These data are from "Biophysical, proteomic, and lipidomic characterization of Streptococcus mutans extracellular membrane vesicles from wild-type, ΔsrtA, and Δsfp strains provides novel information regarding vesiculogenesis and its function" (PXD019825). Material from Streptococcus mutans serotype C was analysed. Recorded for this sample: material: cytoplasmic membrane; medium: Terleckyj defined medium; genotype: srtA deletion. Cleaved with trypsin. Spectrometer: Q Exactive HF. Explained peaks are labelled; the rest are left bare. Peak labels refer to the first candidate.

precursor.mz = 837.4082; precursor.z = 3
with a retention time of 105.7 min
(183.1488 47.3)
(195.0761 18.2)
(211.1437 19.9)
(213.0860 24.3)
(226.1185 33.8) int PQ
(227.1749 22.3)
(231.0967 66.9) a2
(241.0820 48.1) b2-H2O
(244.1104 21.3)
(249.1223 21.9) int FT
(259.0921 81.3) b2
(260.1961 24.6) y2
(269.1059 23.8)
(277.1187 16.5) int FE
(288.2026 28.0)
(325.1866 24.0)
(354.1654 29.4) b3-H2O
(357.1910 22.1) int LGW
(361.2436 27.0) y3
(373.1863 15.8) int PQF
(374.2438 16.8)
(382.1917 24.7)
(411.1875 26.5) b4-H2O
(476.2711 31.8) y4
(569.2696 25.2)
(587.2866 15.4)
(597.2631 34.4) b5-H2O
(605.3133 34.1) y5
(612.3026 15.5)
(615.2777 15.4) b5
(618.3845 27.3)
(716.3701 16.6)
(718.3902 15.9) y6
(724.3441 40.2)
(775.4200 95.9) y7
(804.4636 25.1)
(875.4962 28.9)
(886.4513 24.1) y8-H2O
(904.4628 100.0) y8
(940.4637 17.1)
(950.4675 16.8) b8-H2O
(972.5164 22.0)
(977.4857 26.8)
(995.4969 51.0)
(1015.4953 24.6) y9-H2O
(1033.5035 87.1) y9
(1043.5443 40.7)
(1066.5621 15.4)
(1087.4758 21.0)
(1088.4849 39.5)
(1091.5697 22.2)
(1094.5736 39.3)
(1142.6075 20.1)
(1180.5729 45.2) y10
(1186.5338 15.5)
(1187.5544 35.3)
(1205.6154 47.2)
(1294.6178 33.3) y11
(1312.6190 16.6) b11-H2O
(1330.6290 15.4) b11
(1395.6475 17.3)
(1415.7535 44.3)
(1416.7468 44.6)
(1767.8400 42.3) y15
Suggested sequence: EELGWKPQFTNFEEGLEDTIK
Probability correct: 0.99
Formula: C114H168N26O38; Precursor error: +0.6 ppm; Protein: dTDP-glucose 4,6-dehydratase (rmlB, P95780); Organism: Streptococcus mutans